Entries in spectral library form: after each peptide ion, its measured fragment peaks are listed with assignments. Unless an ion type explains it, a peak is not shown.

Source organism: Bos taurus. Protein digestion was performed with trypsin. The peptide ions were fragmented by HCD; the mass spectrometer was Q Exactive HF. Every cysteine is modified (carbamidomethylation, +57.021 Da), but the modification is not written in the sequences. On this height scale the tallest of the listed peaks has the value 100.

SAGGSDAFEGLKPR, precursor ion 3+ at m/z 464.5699
120.081   44 = imm. F
131.081   100 = a2
159.076   74 = b2
175.119   48 = y1
186.088   13 = int AGG
272.171   36 = y2
400.268   20 = y3
423.745   15 = y7^2
459.263   18 = y8^2
516.777   12 = y9^2
570.370   58 = y5
588.805   12 = y11^2
699.413   69 = y6
846.483   66 = y7
917.518   23 = y8
1032.551   15 = y9
Conf.: secure